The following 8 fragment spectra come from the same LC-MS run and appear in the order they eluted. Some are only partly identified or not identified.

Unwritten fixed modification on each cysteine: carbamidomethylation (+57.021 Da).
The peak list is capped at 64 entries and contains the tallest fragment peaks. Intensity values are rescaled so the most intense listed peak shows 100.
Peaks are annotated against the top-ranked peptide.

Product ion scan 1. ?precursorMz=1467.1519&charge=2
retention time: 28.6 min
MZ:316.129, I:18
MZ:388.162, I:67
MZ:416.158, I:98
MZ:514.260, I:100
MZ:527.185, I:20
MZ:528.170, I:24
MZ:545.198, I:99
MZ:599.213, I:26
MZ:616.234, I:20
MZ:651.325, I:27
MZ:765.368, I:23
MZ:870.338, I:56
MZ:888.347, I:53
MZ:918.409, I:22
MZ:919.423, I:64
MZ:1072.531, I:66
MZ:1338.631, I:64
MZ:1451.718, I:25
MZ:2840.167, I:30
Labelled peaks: 514.260 is y4 | 545.198 is b4 | 416.158 is b3 | 388.162 is a3 | 1072.531 is y9 | 1338.631 is y11 | 870.338 is b8-H2O | 888.347 is b8 | 651.325 is y5 | 599.213 is b5-NH3 | 1451.718 is y12 | 528.170 is b4-NH3 | 765.368 is y6 | 527.185 is b4-H2O | 616.234 is b5 | 316.129 is int(WE)
Sequence: [+27.9949]-SNWEAGNTFTCSVLHEGLHNHHTEK (0.40)

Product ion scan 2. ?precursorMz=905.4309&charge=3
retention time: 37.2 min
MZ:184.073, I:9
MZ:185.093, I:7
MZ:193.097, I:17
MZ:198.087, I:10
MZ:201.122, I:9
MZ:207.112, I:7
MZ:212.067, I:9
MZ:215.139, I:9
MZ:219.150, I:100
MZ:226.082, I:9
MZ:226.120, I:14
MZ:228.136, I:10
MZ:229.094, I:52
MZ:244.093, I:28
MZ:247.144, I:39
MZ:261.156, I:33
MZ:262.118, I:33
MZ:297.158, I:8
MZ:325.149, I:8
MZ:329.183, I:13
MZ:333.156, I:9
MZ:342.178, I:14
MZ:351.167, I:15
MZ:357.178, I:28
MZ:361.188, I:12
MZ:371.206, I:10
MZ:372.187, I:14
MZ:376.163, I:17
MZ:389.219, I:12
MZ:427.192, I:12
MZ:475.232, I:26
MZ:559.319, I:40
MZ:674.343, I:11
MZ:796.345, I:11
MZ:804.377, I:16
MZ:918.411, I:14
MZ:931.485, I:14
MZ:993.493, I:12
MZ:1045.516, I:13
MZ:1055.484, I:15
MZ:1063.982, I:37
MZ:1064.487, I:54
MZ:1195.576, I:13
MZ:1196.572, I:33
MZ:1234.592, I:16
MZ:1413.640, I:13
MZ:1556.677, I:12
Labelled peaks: 219.150 is a2 | 1064.487 is y20²⁺+i | 229.094 is int(NN) | 559.319 is y5 | 247.144 is b2 | 1063.982 is y20²⁺ | 1196.572 is y10 | 262.118 is int(FN) | 261.156 is y2 | 244.093 is int(GAD) | 357.178 is int(IGAD) | 475.232 is b4 | 376.163 is int(FNN) | 1234.592 is y23²⁺ | 1055.484 is y20-NH3²⁺ | 372.187 is y3-NH3 | 342.178 is int(NNI) | 931.485 is y8 | 1045.516 is y9 | 1556.677 is y14 | 361.188 is b3 | 389.219 is y3 | 674.343 is y6 | 228.136 is int(NI) | 371.206 is y3-H2O | 215.139 is int(LT)
Sequence: VFNNIGADLLTGSESENKEDGLQNK plus a sodium ion in place of a proton (+21.982 Da), site not determined (0.90)

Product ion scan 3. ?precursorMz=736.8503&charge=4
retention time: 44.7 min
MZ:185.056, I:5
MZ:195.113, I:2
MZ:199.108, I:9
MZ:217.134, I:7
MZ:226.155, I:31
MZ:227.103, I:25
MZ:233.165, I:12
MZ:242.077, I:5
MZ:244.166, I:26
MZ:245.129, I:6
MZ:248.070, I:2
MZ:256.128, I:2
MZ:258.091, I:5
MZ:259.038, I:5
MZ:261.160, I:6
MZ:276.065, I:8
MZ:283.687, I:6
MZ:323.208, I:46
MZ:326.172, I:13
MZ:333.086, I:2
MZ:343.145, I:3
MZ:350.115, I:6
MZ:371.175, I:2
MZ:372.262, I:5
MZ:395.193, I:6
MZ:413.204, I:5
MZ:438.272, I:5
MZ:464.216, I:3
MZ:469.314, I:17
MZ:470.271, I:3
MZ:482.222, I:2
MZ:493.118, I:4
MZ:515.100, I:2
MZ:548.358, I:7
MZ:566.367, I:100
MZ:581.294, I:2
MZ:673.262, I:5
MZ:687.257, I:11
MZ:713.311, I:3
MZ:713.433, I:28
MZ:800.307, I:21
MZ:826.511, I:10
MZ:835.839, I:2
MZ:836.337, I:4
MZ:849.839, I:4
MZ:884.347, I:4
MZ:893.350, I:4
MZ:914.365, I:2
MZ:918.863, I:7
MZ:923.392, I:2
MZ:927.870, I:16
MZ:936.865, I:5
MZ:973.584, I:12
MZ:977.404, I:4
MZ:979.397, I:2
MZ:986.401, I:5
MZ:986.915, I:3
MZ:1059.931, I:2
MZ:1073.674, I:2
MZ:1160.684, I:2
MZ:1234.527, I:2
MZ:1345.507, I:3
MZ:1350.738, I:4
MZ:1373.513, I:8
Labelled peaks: none made
Sequence: no peptide assigned

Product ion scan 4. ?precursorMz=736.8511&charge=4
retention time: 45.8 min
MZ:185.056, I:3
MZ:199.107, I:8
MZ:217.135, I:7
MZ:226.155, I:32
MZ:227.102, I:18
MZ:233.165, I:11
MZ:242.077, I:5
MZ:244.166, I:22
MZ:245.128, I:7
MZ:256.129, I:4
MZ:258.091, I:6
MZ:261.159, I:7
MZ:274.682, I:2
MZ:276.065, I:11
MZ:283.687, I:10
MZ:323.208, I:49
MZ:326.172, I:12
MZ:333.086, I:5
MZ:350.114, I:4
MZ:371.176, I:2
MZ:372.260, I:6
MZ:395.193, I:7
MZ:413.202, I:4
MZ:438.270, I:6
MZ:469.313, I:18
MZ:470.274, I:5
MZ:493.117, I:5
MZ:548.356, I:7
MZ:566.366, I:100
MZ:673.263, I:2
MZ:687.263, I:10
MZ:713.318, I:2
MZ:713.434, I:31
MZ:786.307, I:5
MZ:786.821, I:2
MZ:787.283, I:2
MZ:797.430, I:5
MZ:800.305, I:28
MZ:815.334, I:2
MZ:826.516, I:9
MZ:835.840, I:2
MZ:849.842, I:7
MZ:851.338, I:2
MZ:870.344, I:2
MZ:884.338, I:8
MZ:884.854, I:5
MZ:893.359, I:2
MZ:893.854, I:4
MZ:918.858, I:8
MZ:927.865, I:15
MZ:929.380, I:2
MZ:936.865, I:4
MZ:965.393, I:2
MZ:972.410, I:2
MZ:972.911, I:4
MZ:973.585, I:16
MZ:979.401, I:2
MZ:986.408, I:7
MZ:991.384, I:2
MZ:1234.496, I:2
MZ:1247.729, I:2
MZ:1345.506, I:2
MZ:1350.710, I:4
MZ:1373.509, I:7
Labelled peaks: 566.366 is y5 | 323.208 is int(PPK) | 226.155 is y2-H2O | 713.434 is y6 | 800.305 is b13²⁺ | 244.166 is y2 | 469.313 is y4 | 973.585 is y8 | 927.865 is b16-H2O²⁺ | 276.065 is b2 | 233.165 is int(FI-CO) | 283.687 is y5²⁺ | 826.516 is y7 | 217.135 is int(FP-CO) | 849.842 is b14²⁺ | 245.128 is int(FP) | 261.159 is int(FI) | 986.408 is b17²⁺ | 372.260 is y3 | 258.091 is int(PC) | 470.274 is int(FPPK) | 333.086 is b3 | 797.430 is y14²⁺ | 493.117 is b4 | 936.865 is b16²⁺ | 893.854 is b15²⁺+i | 893.359 is b15²⁺ | 371.176 is int(PCI) | 991.384 is b8
Sequence: DCGCKPCICTVPEVSSVFIFPPKPK and a sodium ion in place of a proton (+21.982 Da), position not fixed by the fragments (0.90)

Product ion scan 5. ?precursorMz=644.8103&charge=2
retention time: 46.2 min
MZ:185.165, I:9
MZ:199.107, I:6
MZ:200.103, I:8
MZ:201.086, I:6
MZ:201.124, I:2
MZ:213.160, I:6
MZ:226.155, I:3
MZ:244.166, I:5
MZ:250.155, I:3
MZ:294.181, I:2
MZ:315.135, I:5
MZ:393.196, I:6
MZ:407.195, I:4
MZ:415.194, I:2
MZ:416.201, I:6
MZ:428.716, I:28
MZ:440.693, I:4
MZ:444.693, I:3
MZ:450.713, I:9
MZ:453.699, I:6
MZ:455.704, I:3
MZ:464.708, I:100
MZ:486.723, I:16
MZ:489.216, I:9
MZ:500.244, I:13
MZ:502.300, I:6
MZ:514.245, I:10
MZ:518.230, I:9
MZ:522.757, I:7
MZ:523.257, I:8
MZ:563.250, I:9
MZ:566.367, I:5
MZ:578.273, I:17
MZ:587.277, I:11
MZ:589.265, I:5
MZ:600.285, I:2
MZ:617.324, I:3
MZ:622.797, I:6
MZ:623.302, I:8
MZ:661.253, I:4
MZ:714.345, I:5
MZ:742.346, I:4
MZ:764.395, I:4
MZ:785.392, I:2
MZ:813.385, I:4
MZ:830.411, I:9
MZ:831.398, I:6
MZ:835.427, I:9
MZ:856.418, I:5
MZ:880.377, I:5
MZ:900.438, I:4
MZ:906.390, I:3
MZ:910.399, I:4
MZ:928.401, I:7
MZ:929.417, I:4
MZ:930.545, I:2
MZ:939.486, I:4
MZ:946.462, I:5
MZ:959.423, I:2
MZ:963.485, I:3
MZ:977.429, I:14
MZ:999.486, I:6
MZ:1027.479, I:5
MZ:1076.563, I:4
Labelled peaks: 977.429 is y9 | 200.103 is y2-H2O | 201.086 is y2-NH3 | 199.107 is b2 | 880.377 is y8 | 617.324 is b6-H2O | 959.423 is y9-H2O | 294.181 is b3-H2O
Sequence: TPLPPELADVQA plus a calcium ion in place of two protons (+37.947 Da), site not determined (0.40)

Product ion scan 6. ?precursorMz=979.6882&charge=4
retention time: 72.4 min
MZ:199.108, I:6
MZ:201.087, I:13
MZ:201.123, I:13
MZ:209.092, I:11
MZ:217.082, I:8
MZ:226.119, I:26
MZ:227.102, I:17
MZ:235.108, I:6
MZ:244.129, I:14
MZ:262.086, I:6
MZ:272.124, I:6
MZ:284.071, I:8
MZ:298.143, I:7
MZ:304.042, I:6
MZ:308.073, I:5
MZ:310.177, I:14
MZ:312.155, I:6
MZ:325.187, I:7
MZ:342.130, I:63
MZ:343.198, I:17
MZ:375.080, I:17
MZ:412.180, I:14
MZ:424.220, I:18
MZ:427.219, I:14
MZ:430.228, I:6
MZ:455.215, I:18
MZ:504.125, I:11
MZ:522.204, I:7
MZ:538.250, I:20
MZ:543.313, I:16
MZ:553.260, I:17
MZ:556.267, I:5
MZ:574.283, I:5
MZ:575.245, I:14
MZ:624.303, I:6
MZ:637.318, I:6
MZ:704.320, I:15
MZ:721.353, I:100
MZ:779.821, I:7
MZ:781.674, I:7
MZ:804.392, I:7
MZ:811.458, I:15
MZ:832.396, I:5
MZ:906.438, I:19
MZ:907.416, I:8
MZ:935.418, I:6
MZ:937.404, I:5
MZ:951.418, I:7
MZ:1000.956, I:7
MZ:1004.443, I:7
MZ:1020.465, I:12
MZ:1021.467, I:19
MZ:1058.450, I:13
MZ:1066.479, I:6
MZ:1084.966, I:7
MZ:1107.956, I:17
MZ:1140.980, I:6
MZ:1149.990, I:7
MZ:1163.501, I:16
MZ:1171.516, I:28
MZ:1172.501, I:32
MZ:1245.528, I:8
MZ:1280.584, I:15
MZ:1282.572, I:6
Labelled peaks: 721.353 is y6 | 342.130 is int(PED) | 1171.516 is y19²⁺ | 226.119 is b2-H2O | 906.438 is y8 | 455.215 is int(PEDI) | 424.220 is y3 | 553.260 is y4 | 227.102 is b2-NH3 | 343.198 is b3 | 543.313 is b5 | 1280.584 is b11 | 704.320 is y6-NH3 | 244.129 is b2 | 412.180 is int(PAEN) | 310.177 is y2 | 575.245 is int(PAENY) | 1058.450 is y17²⁺ | 201.123 is int(SL) | 201.087 is int(AE) | 1020.465 is y9 | 217.082 is int(TD) | 1000.956 is y16²⁺ | 522.204 is int(LTCM[+15.9949]) | 325.187 is b3-H2O | 951.418 is b8 | 804.392 is b7 | 935.418 is y15-H2O²⁺ | 1282.572 is b21-H2O²⁺ | 262.086 is int(TC) | 624.303 is y5 | 430.228 is b4 | 574.283 is b10-H2O²⁺ | 308.073 is int(CM[+15.9949]) | 832.396 is y7-NH3
Sequence: DKVSLTCM[+15.9949]ITDFFPEDITVEWQWNGQPAENYK with a potassium ion in place of a proton (+37.956 Da); the site is not settled (0.90)

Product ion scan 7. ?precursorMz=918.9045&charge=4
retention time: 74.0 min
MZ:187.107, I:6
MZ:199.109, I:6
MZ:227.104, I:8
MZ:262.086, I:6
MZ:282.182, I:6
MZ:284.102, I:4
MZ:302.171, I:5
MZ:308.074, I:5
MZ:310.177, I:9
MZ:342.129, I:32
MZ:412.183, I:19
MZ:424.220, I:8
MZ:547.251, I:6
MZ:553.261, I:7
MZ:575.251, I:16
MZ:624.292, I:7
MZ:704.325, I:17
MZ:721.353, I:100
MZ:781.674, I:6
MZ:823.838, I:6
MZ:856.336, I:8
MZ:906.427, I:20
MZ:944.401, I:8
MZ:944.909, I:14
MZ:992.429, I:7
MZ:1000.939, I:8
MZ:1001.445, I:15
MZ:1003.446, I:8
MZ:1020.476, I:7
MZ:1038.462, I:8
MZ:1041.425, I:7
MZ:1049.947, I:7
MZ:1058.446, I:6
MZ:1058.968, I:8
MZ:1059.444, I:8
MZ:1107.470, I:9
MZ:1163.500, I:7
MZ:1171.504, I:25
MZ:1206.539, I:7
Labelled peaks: 721.353 is y6 | 342.129 is int(PED) | 1171.504 is y19²⁺ | 906.427 is y8 | 412.183 is int(PAEN) | 704.325 is y6-NH3 | 1001.445 is y16²⁺+i | 944.909 is y15²⁺+i | 310.177 is y2 | 227.104 is int(PE) | 944.401 is y15²⁺ | 424.220 is y3 | 1003.446 is y9-NH3 | 1000.939 is y16²⁺ | 624.292 is y5 | 992.429 is y16-NH3²⁺ | 1049.947 is y17-NH3²⁺ | 1206.539 is y10 | 1020.476 is y9 | 553.261 is y4 | 282.182 is b3-H2O | 1058.446 is y17²⁺ | 262.086 is int(TC) | 199.109 is int(PE-CO) | 187.107 is b2 | 302.171 is int(SLT) | 308.074 is int(CM[+15.9949])
Sequence: VSLTCM[+15.9949]ITDFFPEDITVEWQWNGQPAENYK + a calcium ion in place of two protons (+37.947 Da) (site open) (0.40)

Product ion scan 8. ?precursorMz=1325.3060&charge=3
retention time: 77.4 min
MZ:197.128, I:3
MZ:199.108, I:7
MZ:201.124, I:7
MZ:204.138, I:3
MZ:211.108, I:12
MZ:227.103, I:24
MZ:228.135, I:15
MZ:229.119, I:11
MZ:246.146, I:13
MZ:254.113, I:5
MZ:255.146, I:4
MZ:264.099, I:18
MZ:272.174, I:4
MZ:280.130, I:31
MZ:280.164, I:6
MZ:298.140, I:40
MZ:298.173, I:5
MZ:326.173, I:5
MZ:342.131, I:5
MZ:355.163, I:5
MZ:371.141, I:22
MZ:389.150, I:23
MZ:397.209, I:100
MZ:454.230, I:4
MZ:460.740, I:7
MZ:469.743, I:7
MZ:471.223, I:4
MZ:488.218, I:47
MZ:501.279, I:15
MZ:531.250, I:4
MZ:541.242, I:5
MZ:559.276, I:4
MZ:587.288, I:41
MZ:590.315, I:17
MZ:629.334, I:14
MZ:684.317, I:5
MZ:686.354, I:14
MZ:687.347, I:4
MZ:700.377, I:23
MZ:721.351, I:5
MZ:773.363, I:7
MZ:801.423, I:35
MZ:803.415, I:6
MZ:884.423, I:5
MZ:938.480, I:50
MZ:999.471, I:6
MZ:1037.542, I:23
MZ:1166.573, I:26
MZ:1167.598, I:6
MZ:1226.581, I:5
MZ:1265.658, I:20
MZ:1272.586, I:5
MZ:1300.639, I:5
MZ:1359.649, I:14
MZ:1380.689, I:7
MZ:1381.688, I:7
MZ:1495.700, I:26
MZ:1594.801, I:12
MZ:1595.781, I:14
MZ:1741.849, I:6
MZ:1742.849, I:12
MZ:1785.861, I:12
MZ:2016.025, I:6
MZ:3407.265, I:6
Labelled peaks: 938.480 is y8 | 488.218 is b4 | 587.288 is b5 | 801.423 is y7 | 1495.700 is y13 | 227.103 is int(PE) | 1037.542 is y9 | 700.377 is y6 | 389.150 is b3 | 371.141 is b3-H2O | 1265.658 is y11 | 228.135 is int(VQ) | 501.279 is y4 | 629.334 is y5 | 1359.649 is b12 | 686.354 is b6 | 1594.801 is y14 | 211.108 is b2-H2O | 229.119 is b2 | 199.108 is int(PE-CO) | 201.124 is a2 | 460.740 is y8-H2O²⁺ | 469.743 is y8²⁺ | 1381.688 is y12+i | 1380.689 is y12 | 999.471 is y17-NH3²⁺ | 1741.849 is y15 | 326.173 is int(PEV) | 342.131 is int(DPE) | 272.174 is y2 | 454.230 is int(PEVQ) | 255.146 is y2-NH3
Sequence: [+27.9949]-VTCVVVDISKDDPEVQFSWFVDDVEVHTAQTQPR (0.85)

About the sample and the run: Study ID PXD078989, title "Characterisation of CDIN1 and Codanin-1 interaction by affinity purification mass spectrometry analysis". Taxon: Homo sapiens. Recorded for this sample: strain: HUDEP-2. enzyme=trypsin. The spectra come from Q Exactive, and fragmentation was by HCD.